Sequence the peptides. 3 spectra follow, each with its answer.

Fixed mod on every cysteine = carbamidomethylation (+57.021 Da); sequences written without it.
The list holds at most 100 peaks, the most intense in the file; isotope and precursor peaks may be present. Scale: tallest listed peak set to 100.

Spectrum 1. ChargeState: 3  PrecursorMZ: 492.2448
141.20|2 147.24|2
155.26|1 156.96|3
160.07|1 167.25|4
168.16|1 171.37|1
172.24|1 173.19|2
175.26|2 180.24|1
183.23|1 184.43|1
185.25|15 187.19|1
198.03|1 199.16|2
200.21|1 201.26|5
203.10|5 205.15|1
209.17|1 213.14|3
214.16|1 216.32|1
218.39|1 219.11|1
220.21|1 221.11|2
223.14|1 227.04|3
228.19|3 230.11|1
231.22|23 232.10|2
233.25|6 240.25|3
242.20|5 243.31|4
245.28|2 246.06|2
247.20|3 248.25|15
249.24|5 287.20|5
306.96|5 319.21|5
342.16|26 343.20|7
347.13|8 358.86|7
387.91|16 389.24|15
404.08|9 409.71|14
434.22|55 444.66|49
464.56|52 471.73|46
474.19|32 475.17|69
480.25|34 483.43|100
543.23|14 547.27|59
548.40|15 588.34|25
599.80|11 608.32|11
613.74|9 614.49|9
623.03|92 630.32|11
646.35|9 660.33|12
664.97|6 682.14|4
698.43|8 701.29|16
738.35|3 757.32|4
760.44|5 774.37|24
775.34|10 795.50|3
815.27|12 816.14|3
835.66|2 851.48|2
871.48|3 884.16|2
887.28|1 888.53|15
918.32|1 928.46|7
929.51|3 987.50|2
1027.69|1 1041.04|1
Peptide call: DNEDNIKVVWDK
Estimated confidence: 99%
Elemental formula: C64H99N17O23
Marked peaks: 623.03 y10²⁺; 547.27 y4; 464.56 b8²⁺; 444.66 y7²⁺; 474.19 b4; 342.16 b6-H2O²⁺ or b3-NH3; 588.34 b5; 774.37 y6; 701.29 b6; 387.91 y6²⁺; 548.40 y4 M+1; 775.34 y6 M+1; 614.49 y10-H2O²⁺; 646.35 y5; 928.46 b8; 664.97 b11²⁺; 213.14 b2-NH3; 929.51 b8 M+1; 147.24 y1

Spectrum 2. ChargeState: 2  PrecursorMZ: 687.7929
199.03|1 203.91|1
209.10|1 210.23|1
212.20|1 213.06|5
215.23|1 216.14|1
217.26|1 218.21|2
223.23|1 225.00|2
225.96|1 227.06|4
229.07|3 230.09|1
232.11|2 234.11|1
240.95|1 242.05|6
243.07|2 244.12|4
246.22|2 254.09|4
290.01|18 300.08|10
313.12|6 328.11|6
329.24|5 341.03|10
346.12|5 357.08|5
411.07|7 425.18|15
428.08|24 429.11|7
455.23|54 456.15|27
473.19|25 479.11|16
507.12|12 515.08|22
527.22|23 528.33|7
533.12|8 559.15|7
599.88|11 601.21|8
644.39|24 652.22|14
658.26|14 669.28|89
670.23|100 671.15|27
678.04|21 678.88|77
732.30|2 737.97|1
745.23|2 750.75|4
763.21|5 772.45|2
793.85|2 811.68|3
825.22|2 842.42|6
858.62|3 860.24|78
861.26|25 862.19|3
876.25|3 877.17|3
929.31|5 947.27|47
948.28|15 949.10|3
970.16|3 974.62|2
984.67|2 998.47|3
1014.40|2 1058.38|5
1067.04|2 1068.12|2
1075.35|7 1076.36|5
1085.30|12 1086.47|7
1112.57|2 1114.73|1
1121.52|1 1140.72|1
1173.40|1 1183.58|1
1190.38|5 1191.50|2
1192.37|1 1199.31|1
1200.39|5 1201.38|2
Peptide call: SPDQSPTEQDDR
Estimated confidence: 99%
Elemental formula: C53H83N17O26
Protein: Isoform 5 of Formin-1 (Fmn1, Q05860-5)
Marked peaks: 860.24 y7; 678.88 p-H2O²⁺; 947.27 y8; 861.26 y7 M+1; 428.08 b4; 644.39 y11²⁺; 515.08 b5; 290.01 y2; 948.28 y8 M+1; 1085.30 b10; 300.08 b3; 533.12 y4; 1075.35 y9; 429.11 b4 M+1; 411.07 b4-NH3; 1086.47 b10 M+1; 1190.38 y10; 763.21 y6; 1200.39 b11; 1058.38 y9-NH3; 1076.36 y9 M+1; 929.31 y8-H2O; 970.16 b9; 1191.50 y10 M+1; 825.22 b8-NH3; 1201.38 b11 M+1

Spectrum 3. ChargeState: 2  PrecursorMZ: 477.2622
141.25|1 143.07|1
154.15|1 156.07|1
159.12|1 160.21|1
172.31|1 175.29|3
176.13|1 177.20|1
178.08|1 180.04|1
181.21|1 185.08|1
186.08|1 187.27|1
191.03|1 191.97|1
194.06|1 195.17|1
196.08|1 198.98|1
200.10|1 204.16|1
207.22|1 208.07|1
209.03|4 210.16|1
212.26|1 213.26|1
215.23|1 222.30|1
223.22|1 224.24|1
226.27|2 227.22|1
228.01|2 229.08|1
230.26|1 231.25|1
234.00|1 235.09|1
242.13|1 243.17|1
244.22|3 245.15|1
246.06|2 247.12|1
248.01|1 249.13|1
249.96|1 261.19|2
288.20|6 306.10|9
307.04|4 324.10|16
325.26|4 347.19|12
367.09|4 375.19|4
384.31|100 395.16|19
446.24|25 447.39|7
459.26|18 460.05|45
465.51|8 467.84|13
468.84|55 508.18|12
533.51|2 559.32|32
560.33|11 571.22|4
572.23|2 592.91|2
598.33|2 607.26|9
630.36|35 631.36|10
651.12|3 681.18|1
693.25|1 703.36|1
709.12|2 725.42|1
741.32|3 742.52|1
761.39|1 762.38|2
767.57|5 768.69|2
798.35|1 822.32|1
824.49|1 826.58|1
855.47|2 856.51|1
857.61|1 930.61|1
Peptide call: GEHALVTAR
Estimated confidence: 99%
Elemental formula: C40H68N14O13
Protein: Formin-1 (Fmn1, Q05860)
Marked peaks: 384.31 y7²⁺; 630.36 y6; 559.32 y5; 446.24 y4; 395.16 b4; 324.10 b3; 508.18 b5; 347.19 y3; 560.33 y5 M+1; 631.36 y6 M+1; 306.10 b3-H2O; 607.26 b6; 447.39 y4 M+1; 767.57 y7; 367.09 a4; 375.19 y7-H2O²⁺; 768.69 y7 M+1

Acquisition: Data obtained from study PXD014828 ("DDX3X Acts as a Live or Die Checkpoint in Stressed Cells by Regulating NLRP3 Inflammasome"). Sample from Mus musculus. Digestion enzyme: trypsin. Spectrometer: Q Exactive. Fragment masses are of low resolution, good to about 0.5 m/z.